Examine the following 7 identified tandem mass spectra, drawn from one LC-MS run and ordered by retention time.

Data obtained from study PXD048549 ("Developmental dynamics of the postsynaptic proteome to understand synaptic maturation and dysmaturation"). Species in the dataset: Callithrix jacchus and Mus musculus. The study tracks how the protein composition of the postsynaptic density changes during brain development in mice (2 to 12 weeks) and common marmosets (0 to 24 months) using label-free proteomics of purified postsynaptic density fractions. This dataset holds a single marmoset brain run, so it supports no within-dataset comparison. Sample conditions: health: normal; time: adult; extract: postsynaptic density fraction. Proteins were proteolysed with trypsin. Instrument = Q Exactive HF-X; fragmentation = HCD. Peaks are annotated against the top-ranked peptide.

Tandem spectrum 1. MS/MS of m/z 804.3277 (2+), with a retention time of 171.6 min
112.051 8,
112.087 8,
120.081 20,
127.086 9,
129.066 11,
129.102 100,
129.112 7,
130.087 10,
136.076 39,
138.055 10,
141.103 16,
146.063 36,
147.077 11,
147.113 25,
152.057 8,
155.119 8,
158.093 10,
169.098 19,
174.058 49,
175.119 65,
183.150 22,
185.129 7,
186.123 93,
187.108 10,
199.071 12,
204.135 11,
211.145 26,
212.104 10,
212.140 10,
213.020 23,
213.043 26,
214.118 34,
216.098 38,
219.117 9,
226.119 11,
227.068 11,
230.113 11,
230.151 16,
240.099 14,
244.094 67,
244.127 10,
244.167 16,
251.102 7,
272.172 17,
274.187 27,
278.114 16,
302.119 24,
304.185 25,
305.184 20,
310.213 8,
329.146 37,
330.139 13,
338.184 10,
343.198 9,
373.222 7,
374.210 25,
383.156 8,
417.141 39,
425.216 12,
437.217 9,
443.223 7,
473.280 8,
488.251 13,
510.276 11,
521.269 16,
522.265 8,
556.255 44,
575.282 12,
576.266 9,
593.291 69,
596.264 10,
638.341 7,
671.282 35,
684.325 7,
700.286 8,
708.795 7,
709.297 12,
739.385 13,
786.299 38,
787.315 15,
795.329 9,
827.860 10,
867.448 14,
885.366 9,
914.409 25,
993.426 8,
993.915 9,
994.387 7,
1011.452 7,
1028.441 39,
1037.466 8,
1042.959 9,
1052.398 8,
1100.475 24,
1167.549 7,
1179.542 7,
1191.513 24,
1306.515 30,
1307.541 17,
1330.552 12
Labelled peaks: 175.119 is y(1)+, 338.184 is y(2)+, 425.216 is y(3)+, 556.255 is y(4)+, 671.282 is y(5)+, 786.299 is y(6)+, 914.409 is y(7)+, 1028.441 is y(8)+, 1191.513 is y(9)+, 596.264 is y(9)++, 1306.515 is y(10)+, 174.058 is b(1)+, 302.119 is b(2)+, 417.141 is b(3)+, 1052.398 is b(8)+, 158.093 is y(1)-NH3+, 708.795 is y(11)-H2O++, 709.297 is y(11)-NH3++, 146.063 is a(1)+, 795.329 is precursor-H2O++, 112.087 is immonium R-NH3, 129.112 is immonium R, 136.076 is immonium Y
Peptide: [Acetyl]-MQDYNKDDMSYR
Posterior probability: 0.99
Monoisotopic mass: 1606.6392 Da
Precursor mass error: +1.0 ppm
Intensity explained: 31%
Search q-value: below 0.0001
Stretches of unproven order: none

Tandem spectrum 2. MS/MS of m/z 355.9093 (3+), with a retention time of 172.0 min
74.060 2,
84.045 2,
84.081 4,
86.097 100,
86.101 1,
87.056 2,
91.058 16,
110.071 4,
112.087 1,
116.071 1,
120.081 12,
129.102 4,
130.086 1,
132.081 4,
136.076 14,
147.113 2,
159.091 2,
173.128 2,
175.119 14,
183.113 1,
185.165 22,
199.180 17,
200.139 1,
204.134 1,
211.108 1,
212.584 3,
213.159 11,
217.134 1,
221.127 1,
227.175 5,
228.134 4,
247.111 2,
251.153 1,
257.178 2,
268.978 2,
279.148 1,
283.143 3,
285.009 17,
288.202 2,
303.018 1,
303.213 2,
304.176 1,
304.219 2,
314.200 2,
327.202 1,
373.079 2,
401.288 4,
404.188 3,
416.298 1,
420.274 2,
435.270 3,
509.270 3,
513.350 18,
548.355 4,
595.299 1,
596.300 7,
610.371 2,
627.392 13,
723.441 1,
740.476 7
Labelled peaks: 175.119 is y(1)+, 303.213 is y(2)+, 416.298 is y(3)+, 513.350 is y(4)+, 257.178 is y(4)++, 627.392 is y(5)+, 314.200 is y(5)++, 740.476 is y(6)+, 420.274 is y(7)++, 227.175 is b(2)+, 200.139 is y(3)-NH3++, 610.371 is y(5)-NH3+, 199.180 is a(2)+, 185.165 is LV-CO internal, 213.159 is LV internal, 228.134 is LN internal, 327.202 is VLN internal, 84.081 is immonium K-NH3, 86.097 is immonium L/I, 87.056 is immonium N, 112.087 is immonium R-NH3
Peptide: LLVLNPIKR
Posterior probability: 0.99
Monoisotopic mass: 1064.7070 Da
Precursor mass error: -0.9 ppm
Intensity explained: 63%
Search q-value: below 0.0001
Stretches of unproven order: none

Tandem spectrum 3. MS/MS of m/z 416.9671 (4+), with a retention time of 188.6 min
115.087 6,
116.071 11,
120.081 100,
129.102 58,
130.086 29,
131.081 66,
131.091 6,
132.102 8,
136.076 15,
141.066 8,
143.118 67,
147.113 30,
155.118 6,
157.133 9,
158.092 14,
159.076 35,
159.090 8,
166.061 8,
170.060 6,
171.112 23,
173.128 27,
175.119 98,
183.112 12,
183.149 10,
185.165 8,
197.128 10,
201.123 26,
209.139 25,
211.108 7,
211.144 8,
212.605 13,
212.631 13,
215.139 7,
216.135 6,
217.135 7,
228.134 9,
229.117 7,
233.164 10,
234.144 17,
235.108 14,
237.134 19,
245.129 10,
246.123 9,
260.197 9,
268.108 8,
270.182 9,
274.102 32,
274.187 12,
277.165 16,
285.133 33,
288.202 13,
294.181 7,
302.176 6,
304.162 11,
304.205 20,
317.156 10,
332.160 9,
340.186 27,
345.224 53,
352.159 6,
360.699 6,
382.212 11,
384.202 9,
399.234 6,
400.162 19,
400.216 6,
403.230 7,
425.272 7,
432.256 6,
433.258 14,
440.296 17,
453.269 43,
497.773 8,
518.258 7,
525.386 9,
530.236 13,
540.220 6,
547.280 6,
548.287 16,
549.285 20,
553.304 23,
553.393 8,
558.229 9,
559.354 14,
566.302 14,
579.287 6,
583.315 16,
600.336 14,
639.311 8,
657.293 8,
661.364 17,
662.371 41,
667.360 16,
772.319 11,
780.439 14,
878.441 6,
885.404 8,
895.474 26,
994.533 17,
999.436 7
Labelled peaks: 175.119 is y(1)+, 274.187 is y(2)+, 345.224 is y(3)+, 277.165 is y(5)++, 667.360 is y(6)+, 780.439 is y(7)+, 895.474 is y(8)+, 994.533 is y(9)+, 497.773 is y(9)++, 566.302 is y(10)++, 201.123 is b(2)+, 885.404 is b(8)+, 158.092 is y(1)-NH3+, 399.234 is y(4)-NH3+, 382.212 is y(7)-NH3++, 878.441 is y(8)-NH3+, 183.112 is b(2)-H2O+, 173.128 is a(2)+, 274.102 is SAD internal, 352.159 is HVD internal, 384.202 is FHV internal, 400.162 is DFH internal, 120.081 is immonium F
Peptide: ISADFHVDLNHAAVR
Posterior probability: 0.99
Monoisotopic mass: 1663.8431 Da
Precursor mass error: -2.3 ppm
Intensity explained: 33%
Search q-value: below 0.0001
Protein match: Dedicator of cytokinesis 10 (DOCK10, A0A5F4WI97)
Location: 596-610
Stretches of unproven order: I1-S2, A3-F5, H11-A12

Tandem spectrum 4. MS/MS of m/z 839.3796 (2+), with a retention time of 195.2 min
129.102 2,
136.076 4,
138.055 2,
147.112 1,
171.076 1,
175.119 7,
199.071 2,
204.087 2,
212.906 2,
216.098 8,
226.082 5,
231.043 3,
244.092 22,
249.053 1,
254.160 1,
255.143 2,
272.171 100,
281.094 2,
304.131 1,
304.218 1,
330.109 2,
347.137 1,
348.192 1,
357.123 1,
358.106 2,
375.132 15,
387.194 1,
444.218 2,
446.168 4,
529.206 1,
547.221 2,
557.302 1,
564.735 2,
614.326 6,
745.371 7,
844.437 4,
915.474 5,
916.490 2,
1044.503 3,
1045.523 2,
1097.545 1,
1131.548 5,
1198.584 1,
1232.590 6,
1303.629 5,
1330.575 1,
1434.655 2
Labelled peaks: 175.119 is y(1)+, 272.171 is y(2)+, 387.194 is y(3)+, 444.218 is y(4)+, 557.302 is y(5)+, 614.326 is y(6)+, 745.371 is y(7)+, 844.437 is y(8)+, 915.474 is y(9)+, 1044.503 is y(10)+, 1131.548 is y(11)+, 1232.590 is y(12)+, 1303.629 is y(13)+, 1434.655 is y(14)+, 244.092 is b(2)+, 375.132 is b(3)+, 446.168 is b(4)+, 547.221 is b(5)+, 254.160 is y(2)-H2O+, 255.143 is y(2)-NH3+, 226.082 is b(2)-H2O+, 357.123 is b(3)-H2O+, 358.106 is b(3)-NH3+, 529.206 is b(5)-H2O+, 216.098 is a(2)+, 347.137 is a(3)+, 304.131 is MAT internal
Peptide: NEMATSEAVMGLGDPR
Posterior probability: 0.99
Monoisotopic mass: 1676.7498 Da
Precursor mass error: -3.1 ppm
Intensity explained: 87%
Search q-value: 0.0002
Stretches of unproven order: N1-E2

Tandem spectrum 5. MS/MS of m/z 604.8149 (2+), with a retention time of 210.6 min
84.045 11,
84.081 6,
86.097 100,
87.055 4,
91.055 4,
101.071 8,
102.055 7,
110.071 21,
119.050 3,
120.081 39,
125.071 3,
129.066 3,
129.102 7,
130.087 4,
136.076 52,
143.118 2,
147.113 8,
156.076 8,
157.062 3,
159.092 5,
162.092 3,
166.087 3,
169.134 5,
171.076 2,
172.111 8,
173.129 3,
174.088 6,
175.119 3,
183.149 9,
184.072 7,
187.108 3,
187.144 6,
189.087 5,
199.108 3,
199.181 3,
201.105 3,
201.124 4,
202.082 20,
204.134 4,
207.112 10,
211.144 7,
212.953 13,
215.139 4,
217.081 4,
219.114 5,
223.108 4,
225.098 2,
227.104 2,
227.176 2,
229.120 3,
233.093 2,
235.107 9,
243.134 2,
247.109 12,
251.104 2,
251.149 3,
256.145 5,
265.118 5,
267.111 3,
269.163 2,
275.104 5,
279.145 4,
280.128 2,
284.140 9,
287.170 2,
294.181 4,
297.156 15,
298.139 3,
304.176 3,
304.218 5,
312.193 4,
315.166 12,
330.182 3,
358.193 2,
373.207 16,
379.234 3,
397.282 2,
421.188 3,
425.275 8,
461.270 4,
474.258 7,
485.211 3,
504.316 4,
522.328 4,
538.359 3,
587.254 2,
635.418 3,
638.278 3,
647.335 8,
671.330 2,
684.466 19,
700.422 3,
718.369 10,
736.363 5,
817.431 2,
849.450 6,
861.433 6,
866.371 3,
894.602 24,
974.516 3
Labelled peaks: 147.113 is y(1)+, 373.207 is y(3)+, 474.258 is y(4)+, 700.422 is y(6)+, 861.433 is y(7)+, 974.516 is y(8)+, 235.107 is b(2)+, 129.102 is y(1)-H2O+, 130.087 is y(1)-NH3+, 330.182 is b(3)-H2O+, 207.112 is a(2)+, 294.181 is LTP-H2O internal, 312.193 is LTP internal, 425.275 is ILTP internal, 84.045 is immonium E-H2O, 84.081 is immonium K-NH3, 86.097 is immonium L/I, 102.055 is immonium E, 120.081 is immonium F
Peptide: FSLC[Carboxymethyl]ILTPEK
Posterior probability: 0.99
Monoisotopic mass: 1207.6159 Da
Precursor mass error: -0.5 ppm
Intensity explained: 35%
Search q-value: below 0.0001
Protein match: Myosin phosphatase Rho interacting protein (MPRIP, A0A5F4VTR4)
Location: 28-37
Stretches of unproven order: F1-S2, P8-E9

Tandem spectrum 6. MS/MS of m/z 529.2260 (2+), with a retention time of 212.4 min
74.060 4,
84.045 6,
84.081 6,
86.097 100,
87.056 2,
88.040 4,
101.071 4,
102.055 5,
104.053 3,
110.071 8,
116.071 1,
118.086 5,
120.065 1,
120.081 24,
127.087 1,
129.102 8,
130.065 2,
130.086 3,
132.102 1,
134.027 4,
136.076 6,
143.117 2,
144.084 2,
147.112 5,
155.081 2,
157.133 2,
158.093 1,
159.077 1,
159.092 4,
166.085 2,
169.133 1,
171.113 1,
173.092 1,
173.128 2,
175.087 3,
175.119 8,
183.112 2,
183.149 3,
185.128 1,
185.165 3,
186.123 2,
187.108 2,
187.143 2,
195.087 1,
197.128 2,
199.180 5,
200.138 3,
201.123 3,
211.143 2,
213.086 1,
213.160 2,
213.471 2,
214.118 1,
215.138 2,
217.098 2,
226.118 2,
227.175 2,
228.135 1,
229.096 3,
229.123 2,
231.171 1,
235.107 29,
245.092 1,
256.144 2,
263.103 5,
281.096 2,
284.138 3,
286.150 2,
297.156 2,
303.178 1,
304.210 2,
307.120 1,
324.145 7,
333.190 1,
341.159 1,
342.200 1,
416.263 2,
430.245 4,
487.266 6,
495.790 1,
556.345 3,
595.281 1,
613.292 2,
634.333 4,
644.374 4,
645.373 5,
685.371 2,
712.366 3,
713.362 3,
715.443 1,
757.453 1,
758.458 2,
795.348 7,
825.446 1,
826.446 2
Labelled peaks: 147.112 is y(1)+, 333.190 is y(2)+, 430.245 is y(3)+, 487.266 is y(4)+, 634.333 is y(5)+, 795.348 is y(6)+, 263.103 is b(2)+, 129.102 is y(1)-H2O+, 130.086 is y(1)-NH3+, 245.092 is b(2)-H2O+, 88.040 is a(1)+, 235.107 is a(2)+, 341.159 is GPW internal, 84.081 is immonium K-NH3, 120.081 is immonium F, 159.092 is immonium W
Peptide: DFC[Carboxymethyl]FGPWK
Posterior probability: 0.99
Monoisotopic mass: 1056.4375 Da
Precursor mass error: -0.1 ppm
Intensity explained: 28%
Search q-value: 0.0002
Protein match: TIP41-like protein (TIPRL, U3F2M7)
Location: 12-19
Stretches of unproven order: D1-F2
Apparently also in the isolation window: ERPETVLIDLIQR (3+, m/z 527.97): 175.119 is y(1)+, 286.150 is b(2)+, 303.178 is y(2)+, 416.263 is y(3)+, 613.292 is b(5)+, 644.374 is y(5)+, 757.453 is y(6)+, 825.446 is b(7)+

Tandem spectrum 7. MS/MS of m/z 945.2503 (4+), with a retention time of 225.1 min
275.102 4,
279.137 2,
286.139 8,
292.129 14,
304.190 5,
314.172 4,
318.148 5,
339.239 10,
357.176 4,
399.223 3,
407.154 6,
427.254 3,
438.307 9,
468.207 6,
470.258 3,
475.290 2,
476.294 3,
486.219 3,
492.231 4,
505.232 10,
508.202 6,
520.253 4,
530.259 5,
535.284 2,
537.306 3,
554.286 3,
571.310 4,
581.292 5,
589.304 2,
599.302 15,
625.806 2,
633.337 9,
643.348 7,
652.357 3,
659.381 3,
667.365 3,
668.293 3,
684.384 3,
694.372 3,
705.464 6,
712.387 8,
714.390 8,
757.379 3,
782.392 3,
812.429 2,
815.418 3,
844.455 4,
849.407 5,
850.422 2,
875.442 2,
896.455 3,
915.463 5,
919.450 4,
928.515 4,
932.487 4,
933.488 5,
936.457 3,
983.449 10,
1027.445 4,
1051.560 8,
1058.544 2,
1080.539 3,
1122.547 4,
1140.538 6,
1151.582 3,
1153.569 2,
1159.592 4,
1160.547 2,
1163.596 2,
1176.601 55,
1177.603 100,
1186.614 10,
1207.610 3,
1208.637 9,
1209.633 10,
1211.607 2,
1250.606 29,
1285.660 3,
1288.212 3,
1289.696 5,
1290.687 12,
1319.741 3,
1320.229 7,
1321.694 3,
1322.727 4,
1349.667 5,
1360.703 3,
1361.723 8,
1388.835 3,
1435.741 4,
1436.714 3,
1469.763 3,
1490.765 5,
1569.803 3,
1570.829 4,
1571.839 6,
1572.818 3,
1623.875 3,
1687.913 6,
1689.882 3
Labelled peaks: 537.306 is y(4)+, 983.449 is y(8)+, 492.231 is y(8)++, 1153.569 is y(10)+, 1250.606 is y(11)+, 625.806 is y(11)++, 1349.667 is y(12)+, 1687.913 is y(15)+, 844.455 is y(15)++, 1051.560 is y(19)++, 1319.741 is y(24)++, 292.129 is b(2)+, 407.154 is b(3)+, 508.202 is b(4)+, 1027.445 is b(9)+, 1140.538 is b(10)+, 1435.741 is b(13)+, 782.392 is b(14)++, 896.455 is b(16)++, 919.450 is y(8)-CH4SO+, 1186.614 is y(11)-CH4SO+, 1572.818 is y(14)-H2O+, 928.515 is y(17)-H2O++, 275.102 is b(2)-NH3+, 505.232 is b(9)-H2O++, 286.139 is GVE internal, 339.239 is PLK internal, 357.176 is QID internal, 438.307 is VPLK internal, 470.258 is QIDL internal, 520.253 is PGVEH internal, 633.337 is PGVEHI internal
Peptide: YQDTPGVEHIPVVQIDLSVPLKVPGLPM[Oxidation]SDQYVK
Posterior probability: 0.90
Monoisotopic mass: 3776.9699 Da
Precursor mass error: +0.6 ppm
Intensity explained: 32%
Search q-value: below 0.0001
Protein match: AP-3 complex subunit delta-1 (AP3D1, U3FNV2)
Location: 693-726
Stretches of unproven order: Y1-Q2, P5-H9, P11-V13, L17-V19, P20-K22, G25-L26, P27-D30, Q31-K34